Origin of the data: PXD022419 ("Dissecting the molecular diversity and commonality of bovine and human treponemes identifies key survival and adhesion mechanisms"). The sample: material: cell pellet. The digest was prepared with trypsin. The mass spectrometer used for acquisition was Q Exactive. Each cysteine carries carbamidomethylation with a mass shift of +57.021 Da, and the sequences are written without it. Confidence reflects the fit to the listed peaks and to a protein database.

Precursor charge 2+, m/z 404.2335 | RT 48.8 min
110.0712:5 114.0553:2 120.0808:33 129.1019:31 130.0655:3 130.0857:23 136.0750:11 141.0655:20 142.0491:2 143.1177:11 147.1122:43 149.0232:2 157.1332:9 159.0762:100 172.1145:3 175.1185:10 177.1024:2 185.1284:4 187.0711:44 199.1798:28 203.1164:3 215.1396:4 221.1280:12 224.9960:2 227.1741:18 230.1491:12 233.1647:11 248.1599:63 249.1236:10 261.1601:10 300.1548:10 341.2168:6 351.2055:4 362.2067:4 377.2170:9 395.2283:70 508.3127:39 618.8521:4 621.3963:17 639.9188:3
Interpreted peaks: 147.1122 is y1 +K | 248.1599 is y2 +T | 395.2283 is y3 +F | 508.3127 is y4 +I | 621.3963 is y5 +L | 187.0711 is b2 +DA | 300.1548 is b3 +L | 129.1019 is y1-H2O | 130.0857 is y1-NH3 | 230.1491 is y2-H2O | 377.2170 is y3-H2O | 159.0762 is a2 | 157.1332 is int. AL-CO | 185.1284 is int. AL | 199.1798 is int. LI-CO | 221.1280 is int. FT-CO | 227.1741 is int. LI | 233.1647 is int. IF-CO | 249.1236 is int. FT | 261.1601 is int. IF | 362.2067 is int. IFT | 120.0808 is immonium F
Assignment: DALIFTK
Confidence in the match: 0.95
Elemental formula: C38H62N8O11
Theoretical neutral mass: 806.4538 Da
Mass error: -1.7 ppm
Explained intensity: 86%
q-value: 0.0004
Order taken from the database: D1-A2